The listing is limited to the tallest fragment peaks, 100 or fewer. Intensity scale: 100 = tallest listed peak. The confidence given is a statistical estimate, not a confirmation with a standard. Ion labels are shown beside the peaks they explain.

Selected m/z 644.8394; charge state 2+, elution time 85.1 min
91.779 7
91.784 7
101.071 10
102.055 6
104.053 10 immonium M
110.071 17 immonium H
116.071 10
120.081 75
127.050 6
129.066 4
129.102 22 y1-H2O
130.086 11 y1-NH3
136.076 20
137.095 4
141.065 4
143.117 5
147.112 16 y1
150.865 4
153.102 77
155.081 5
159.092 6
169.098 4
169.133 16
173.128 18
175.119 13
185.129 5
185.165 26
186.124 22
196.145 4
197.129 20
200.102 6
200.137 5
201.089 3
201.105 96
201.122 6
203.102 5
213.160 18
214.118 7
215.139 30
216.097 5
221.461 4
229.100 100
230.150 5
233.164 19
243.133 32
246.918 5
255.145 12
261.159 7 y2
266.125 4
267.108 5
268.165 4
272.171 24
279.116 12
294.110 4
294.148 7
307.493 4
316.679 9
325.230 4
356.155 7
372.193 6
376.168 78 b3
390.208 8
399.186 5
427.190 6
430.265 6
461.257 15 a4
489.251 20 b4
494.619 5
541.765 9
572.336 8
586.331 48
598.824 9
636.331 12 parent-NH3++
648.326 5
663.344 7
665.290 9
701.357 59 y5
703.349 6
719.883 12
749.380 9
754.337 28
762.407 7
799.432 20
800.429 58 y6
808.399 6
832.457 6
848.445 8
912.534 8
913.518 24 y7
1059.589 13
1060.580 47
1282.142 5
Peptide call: KSC(+57.02)IVHRM(+15.99)NK [probable]
Error: +7.9 ppm; Intensity explained: 24%; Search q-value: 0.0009; Measured neutral mass: 1287.664 Da; Order not shown by the fragments: K1-C3, H6-M8

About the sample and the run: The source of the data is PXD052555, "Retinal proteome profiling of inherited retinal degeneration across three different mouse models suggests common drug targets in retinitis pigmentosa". Derived from Mus musculus. The sample: material: retina; genotype: wild type; health: healthy; time: postnatal day 38; setting: dark rearing to postnatal day 28, then cyclic light rearing for 9 days; sex: female. Peptides were generated by digestion with trypsin. Data were collected with HCD fragmentation on Q Exactive.